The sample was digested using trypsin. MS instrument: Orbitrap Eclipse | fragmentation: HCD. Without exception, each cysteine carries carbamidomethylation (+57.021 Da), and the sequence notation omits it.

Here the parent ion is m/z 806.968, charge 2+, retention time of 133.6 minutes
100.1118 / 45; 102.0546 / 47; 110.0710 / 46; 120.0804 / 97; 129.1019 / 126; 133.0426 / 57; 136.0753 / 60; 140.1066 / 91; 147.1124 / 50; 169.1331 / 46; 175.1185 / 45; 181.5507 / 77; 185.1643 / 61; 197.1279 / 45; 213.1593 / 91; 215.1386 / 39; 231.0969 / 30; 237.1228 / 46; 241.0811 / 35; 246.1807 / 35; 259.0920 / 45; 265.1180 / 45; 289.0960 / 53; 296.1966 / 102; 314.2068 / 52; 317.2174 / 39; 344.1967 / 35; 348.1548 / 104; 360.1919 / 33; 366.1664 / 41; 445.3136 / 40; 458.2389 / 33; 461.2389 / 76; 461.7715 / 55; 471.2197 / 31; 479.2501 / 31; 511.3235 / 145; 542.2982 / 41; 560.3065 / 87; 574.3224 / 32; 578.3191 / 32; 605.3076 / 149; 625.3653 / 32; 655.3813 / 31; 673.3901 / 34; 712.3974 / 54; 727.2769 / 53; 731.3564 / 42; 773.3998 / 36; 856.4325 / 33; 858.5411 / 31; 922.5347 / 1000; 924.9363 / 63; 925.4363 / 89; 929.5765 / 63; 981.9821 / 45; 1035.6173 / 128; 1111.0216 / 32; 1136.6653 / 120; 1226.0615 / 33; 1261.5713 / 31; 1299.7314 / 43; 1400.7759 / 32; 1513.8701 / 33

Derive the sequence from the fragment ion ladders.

The precursor, m/z 806.968 with charge state 2+, has neutral mass 1611.921 Da.

y ladder as read from the C-terminus, with water plus a proton (19.018) as the base:
y1 147.1124: +128.0946 = K
y 511.3235: +364.2111 = a stretch that the mass alone does not identify
y 625.3653: +114.0418 = N
y 712.3974: +87.0321 = S
y 922.5347: +210.1373 = a gap consistent with L/I + P
y 1035.6173: +113.0826 = L/I
y 1136.6653: +101.0480 = T
y 1299.7314: +163.0661 = Y
y 1400.7759: +101.0445 = T
y 1513.8701: +113.0942 = L/I
Interval from the last y ion to the full peptide (MH+): 99.06 = V

b ladder, read from the N-terminal end, beginning with a proton (1.007):
b2 213.1593: +212.1520 = a gap consistent with L/I + V
b3 314.2068: +101.0475 = T
b5 578.3191: +264.1123 = a gap consistent with T + Y

That gives VLTYTL<gap 210.1373>SN<gap 364.2111>K; these steps do not settle the rest. Mass does not tell L from I, so L stands for either.

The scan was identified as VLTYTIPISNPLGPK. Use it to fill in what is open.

PI weighs 210.137, for the gap of 210.1373.
PLGP weighs 364.211, for the gap of 364.2111.
Calculated mass 1611.924 Da; observed 1611.921 Da.

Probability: 99%
Identified fragments:
y1-H2O 129.1019
Imm-Y 136.0753
y1 147.1124
a2 185.1643
int LT-H2O 197.1279
b2 213.1593
int LT 215.1386
int TY-CO 237.1228
int TY 265.1180
b3-H2O 296.1966
b3 314.2068
int TYT-H2O 348.1548
int TYT 366.1664
y9^2 461.7715
int LTYT 479.2501
y5 511.3235
b5-H2O 560.3065
b5 578.3191
y6 625.3653
b6-H2O 673.3901
y7 712.3974
y9 922.5347
y10 1035.6173
y11 1136.6653
y12 1299.7314
y13 1400.7759
y14 1513.8701
Further peaks fit a co-eluting peptide: FPVFNPATEEELCQVEEGDKEDVDKAVK [z=4] - y2 246.1807, y3 317.2174, b3 344.1967, y4 445.3136, b5 605.3076, b7 773.3998, b11 1261.5713